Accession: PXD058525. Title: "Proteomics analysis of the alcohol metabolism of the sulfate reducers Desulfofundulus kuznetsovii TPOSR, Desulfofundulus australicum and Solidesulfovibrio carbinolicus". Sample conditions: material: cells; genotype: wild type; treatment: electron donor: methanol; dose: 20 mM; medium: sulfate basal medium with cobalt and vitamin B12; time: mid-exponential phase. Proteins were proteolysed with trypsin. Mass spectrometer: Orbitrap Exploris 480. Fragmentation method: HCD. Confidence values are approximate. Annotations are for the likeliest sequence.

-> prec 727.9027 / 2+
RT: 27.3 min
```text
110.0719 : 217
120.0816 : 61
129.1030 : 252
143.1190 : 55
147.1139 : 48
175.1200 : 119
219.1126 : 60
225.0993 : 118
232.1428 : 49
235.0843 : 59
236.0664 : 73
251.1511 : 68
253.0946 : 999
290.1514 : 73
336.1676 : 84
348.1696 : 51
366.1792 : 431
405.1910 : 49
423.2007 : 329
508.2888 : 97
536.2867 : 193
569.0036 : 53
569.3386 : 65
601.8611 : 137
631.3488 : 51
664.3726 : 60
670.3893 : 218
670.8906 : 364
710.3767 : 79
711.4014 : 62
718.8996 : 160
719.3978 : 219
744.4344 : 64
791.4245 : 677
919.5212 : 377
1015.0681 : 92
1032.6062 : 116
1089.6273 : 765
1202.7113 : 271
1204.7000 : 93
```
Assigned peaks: 175.1200 [y1], 232.1428 [y2], 791.4245 [y6], 919.5212 [y7], 1032.6062 [y8], 1089.6273 [y9], 1202.7113 [y10], 601.8611 [y10++], 670.3893 [y11++], 253.0946 [b2], 366.1792 [b3], 423.2007 [b4], 536.2867 [b5], 508.2888 [y8-NH3++], 235.0843 [b2-H2O], 348.1696 [b3-H2O], 405.1910 [b4-H2O], 225.0993 [a2], 718.8996 [precursor-H2O++], 251.1511 [int. HL], 110.0719 [immonium H], 719.3978 [precursor-H2O++ M+1]
Best match: DHLGIKPLYWGR
Probability: 99%
Formula: C69H103N19O16 | Monoisotopic mass: 1453.7830 Da | Precursor error: +5.4 ppm | Bond coverage: 8 of 11 | Neutral mass: 1453.791 Da | Stretches of unproven order: P7-W10